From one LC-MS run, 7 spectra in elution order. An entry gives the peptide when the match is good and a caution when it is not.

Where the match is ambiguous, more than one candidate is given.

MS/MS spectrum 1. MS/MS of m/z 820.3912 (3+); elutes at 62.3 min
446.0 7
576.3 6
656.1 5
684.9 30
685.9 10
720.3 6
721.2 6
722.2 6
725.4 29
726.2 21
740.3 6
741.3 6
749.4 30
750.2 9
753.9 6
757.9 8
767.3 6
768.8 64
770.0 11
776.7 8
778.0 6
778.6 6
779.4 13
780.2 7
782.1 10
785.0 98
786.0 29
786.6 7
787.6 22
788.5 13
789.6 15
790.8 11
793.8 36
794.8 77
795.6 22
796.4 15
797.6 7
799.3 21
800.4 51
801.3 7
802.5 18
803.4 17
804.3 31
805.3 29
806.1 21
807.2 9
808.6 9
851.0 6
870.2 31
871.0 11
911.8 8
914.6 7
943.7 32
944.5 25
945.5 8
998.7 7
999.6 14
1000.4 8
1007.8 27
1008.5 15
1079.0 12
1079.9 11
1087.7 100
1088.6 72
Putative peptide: no peptide assigned

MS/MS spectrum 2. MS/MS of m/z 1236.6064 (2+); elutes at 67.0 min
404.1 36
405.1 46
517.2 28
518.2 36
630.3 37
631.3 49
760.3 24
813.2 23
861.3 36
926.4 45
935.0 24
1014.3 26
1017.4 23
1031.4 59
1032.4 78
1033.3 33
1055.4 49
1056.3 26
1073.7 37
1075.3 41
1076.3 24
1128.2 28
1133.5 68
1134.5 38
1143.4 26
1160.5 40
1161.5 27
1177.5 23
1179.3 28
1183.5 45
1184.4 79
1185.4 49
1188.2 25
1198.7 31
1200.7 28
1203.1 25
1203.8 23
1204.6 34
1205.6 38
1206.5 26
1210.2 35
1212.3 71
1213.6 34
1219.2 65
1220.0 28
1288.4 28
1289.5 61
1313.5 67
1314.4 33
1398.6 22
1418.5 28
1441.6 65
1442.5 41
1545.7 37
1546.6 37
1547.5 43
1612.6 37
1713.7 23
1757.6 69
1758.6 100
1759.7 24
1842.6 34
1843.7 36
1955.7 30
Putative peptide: (cam)-LGVLFQPDSFVHGNSGAGNNWAK
Est. probability: 60%
Other candidates: anything else (confidence 40%)
Identified fragments: 1212.3 (y12) | 1757.6 (y17) | 1075.3 (y11) | 1545.7 (y15) | 1546.6 (y15 M+1) | 1073.7 (y20^2) | 404.1 (y3) | 518.2 (y4) | 1128.2 (b21^2) | 1143.4 (b10-H2O) | 1014.3 (b9) | 760.3 (y7) | 1076.3 (y11 M+1) | 1017.4 (y19^2)

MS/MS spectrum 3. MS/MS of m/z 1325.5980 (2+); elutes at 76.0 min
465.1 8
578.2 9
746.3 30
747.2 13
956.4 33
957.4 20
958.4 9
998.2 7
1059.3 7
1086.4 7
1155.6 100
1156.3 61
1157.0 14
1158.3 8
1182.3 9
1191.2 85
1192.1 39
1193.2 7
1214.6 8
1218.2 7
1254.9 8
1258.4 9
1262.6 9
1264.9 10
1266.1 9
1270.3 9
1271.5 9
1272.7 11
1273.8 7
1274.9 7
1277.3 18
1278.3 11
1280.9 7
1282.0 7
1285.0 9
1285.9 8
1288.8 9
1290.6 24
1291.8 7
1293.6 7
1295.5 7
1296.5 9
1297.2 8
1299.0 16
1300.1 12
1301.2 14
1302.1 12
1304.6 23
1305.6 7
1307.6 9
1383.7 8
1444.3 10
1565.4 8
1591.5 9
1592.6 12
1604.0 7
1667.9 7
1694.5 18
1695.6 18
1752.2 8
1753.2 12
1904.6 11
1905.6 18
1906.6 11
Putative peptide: (cam)-VLAPDFDDEFDDEEPLPAIGTC(cam)K
Est. probability: 40%
Other candidates: anything else (confidence 60%)
Identified fragments: 1155.6 (y20^2) | 1191.2 (y21^2) | 956.4 (y9) | 746.3 (y7) | 957.4 (y9 M+1) | 1694.5 (b14) | 1695.6 (b14 M+1) | 747.2 (y7 M+1) | 1904.6 (b16) | 578.2 (y5) | 1591.5 (y14) | 1214.6 (y11) | 1565.4 (b13) | 465.1 (y4) | 1059.3 (b9) | 1293.6 (a11)

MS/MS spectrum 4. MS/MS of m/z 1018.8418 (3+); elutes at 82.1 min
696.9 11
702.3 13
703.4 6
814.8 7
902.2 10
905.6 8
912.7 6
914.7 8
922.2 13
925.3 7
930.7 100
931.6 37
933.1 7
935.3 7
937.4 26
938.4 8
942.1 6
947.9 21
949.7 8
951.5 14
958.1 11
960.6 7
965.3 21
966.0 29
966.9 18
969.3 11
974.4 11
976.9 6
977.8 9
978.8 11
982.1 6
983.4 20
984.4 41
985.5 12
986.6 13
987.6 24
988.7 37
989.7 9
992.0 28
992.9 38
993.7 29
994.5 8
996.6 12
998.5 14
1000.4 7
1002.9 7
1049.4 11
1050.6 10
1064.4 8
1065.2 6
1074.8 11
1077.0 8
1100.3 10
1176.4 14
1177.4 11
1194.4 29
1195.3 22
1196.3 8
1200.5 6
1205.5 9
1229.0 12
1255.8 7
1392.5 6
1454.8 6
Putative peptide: LEDGTEFDSSLPQNQPFVFSLGTGQVIK selected as M+1
Est. probability: 60%
Other candidates: LEDGTEFDSSLPQN(deam)QPFVFSLGTGQVIK (confidence 5%); anything else (confidence 35%)
Identified fragments under the best match: 930.7 (y17^2) | 1194.4 (b11) | 1195.3 (b11 M+1) | 1176.4 (b11-H2O or b21^2) | 702.3 (y7) | 696.9 (y13^2) | 1049.4 (y10) | 1205.5 (y22^2 or b22^2) | 1255.8 (b23^2) | 703.4 (y7 M+1)

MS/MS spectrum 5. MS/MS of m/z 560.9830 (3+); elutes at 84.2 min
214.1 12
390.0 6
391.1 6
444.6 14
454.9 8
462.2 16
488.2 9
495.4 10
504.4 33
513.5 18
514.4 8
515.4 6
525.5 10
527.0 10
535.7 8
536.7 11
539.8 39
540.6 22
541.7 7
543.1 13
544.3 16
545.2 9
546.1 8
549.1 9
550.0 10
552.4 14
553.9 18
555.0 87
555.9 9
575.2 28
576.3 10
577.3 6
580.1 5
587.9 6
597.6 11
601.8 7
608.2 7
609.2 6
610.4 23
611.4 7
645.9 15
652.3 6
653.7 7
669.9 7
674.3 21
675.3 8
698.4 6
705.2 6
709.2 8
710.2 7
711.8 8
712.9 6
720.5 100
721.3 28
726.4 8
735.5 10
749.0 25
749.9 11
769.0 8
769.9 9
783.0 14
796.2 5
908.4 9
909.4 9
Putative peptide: ALTGH(cam)LEEVVLAMLK
Est. probability: 25%
Other candidates: (cam)-ALTGHLEEVVLAMLK (confidence 25%); ALTGHLE(cam)EVVLAMLK (confidence 20%); ALTGHLEE(cam)VVLAMLK (confidence 15%)
Identified fragments under the best match: 555.0 (precursor-H2O^3) | 504.4 (b9^2) | 575.2 (y5) | 749.0 (y13^2) | 610.4 (b11^2) | 674.3 (y6) | 553.9 (b10^2) | 462.2 (y4) | 645.9 (b12^2) | 495.4 (b9-H2O^2) | 576.3 (y5 M+1) | 908.4 (b8) | 675.3 (y6 M+1) | 454.9 (b8^2) | 669.9 (y11^2) | 391.1 (y3) | 698.4 (y12^2)

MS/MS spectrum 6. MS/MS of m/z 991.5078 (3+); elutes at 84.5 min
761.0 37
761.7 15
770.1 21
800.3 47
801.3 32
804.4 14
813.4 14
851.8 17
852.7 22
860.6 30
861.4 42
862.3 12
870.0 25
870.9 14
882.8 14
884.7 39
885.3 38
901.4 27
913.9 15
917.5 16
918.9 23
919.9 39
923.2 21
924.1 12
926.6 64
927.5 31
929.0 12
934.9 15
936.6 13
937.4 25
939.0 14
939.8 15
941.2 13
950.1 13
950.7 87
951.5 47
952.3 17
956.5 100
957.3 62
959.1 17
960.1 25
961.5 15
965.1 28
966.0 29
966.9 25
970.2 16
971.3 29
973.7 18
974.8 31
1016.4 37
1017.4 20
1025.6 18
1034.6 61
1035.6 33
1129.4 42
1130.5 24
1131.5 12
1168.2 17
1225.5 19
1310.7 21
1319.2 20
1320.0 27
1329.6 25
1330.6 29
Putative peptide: (cam)-FMC(cam)AQLPNPVLDSISIIDTPGILSGEK
Est. probability: 35%
Other candidates: anything else (confidence 65%)
Identified fragments: 1034.6 (y20^2) | 800.3 (y8) | 1129.4 (y11) | 1016.4 (y10) | 901.4 (y9) | 1329.6 (y13) | 1130.5 (y11 M+1) | 1017.4 (y10 M+1) | 1319.2 (y25^2) | 929.0 (y18^2)

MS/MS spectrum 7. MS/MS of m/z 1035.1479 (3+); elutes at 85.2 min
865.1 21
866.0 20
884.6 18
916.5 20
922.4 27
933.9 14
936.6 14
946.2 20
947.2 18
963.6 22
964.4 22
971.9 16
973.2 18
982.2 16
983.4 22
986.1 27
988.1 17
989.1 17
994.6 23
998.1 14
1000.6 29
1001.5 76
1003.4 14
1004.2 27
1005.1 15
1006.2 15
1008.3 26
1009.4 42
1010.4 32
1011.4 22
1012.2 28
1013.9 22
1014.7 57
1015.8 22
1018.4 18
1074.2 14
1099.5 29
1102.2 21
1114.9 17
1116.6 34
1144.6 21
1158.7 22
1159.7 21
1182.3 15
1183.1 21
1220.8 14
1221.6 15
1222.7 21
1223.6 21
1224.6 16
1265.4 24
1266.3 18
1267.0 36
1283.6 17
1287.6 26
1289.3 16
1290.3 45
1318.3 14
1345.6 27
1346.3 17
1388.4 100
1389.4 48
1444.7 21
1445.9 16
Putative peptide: TNISDEESEQATEMLVH(cam)NAQNLMQSVK
Est. probability: 15%
Other candidates: TNISDEESEQATEM(cam)LVHNAQNLMQSVK (confidence 5%); TNISDEESEQATE(cam)MLVHNAQNLMQSVK (confidence 5%); anything else (confidence 75%)
Identified fragments under the best match: 1388.4 (y24^2) | 1001.5 (y26^3 or y9-NH3) | 986.1 (y17^2) | 1287.6 (b12-H2O or y22^2) | 1222.7 (y21^2) | 1444.7 (y25^2) | 1018.4 (y9)

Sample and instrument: Proteins were digested with trypsin. The method of fragmentation was CID. Expect fragment mass errors of up to 0.5 m/z.